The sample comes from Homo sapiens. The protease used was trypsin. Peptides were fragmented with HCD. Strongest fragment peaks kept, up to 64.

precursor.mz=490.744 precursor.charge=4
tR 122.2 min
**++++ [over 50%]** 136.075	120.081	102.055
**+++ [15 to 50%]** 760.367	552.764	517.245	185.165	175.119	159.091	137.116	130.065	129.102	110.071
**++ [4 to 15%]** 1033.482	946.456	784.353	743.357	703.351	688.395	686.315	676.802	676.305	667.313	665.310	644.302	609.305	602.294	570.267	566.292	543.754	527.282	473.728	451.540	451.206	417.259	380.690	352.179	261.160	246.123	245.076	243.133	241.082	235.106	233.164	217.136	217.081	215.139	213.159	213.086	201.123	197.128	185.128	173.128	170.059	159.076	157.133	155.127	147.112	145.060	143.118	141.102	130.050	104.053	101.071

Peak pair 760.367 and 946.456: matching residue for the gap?
The residue matching the gap of 186.089 is tryptophan (W), residue mass 186.079.

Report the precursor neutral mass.
From (m/z − 1.00728) × 4 we get 1958.947 Da.

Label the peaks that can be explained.
175.119  y1
566.292  y4
703.351  y5
352.179  y5++
760.367  y6
380.690  y6++
946.456  y7
473.728  y7++
1033.482  y8
517.245  y8++
552.764  y9++
609.305  y10++
213.159  b2
743.357  b7
543.754  y9-H2O++
665.310  y11-NH3++
185.165  a2
101.071  Imm-Q
102.055  Imm-E
110.071  Imm-H
136.075  Imm-Y
159.091  Imm-W

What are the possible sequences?
LVGSQEELASWGHEYVR 99%

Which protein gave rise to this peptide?
26S proteasome non-ATPase regulatory subunit 2 (PSMD2, Q13200), residues 144 to 160.

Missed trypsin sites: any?
Zero.

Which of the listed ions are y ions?
y1, y4, y5, y6, y7, y8, y9 and y10.